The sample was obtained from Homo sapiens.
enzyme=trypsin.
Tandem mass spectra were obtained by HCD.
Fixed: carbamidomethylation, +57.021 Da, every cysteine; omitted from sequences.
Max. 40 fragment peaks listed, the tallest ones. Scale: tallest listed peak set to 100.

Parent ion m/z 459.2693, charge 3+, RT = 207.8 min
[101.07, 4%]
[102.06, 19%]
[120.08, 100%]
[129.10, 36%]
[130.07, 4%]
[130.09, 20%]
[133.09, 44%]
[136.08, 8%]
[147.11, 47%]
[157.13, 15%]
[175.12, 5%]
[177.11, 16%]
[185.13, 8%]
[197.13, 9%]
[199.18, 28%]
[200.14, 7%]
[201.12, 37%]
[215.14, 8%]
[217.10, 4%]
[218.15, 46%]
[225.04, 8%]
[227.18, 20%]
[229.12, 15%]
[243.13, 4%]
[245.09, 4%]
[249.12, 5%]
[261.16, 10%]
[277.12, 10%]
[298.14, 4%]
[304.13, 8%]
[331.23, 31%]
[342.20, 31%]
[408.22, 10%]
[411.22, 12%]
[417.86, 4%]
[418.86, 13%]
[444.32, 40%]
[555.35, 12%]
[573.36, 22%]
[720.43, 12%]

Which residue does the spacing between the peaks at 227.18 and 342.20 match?
The gap comes to 115.02. The residue that fits is aspartate (D), residue mass 115.03.

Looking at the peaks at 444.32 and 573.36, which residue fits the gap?
Taking the difference yields 129.04, in agreement with glutamate (E), residue mass 129.04.

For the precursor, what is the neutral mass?
Computed: 1374.786 Da. Method: (m/z − 1.00728) × 3.

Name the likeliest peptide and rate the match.
1. ILDLSNFEILAK (confidence 0.99)

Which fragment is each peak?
{"147.11": "y1", "218.15": "y2", "331.23": "y3", "444.32": "y4", "573.36": "y5", "720.43": "y6", "227.18": "b2", "342.20": "b3", "129.10": "y1-H2O", "130.09": "y1-NH3", "200.14": "y2-H2O", "201.12": "y2-NH3", "555.35": "y5-H2O", "199.18": "a2", "157.13": "int LA-CO", "185.13": "int LA", "215.14": "int EI-CO", "229.12": "int LD", "243.13": "int EI", "249.12": "int FE-CO", "277.12": "int FE", "102.06": "imm E", "120.08": "imm F"}

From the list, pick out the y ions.
y1, y2, y3, y4, y5 and y6.

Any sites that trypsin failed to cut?
No site was missed.

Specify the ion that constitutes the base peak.
m/z 120.08 is labelled imm F, which refers to the immonium ion of phenylalanine.

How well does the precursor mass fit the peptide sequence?
With a calculated m/z of 459.2659, the error comes to +7.4 ppm.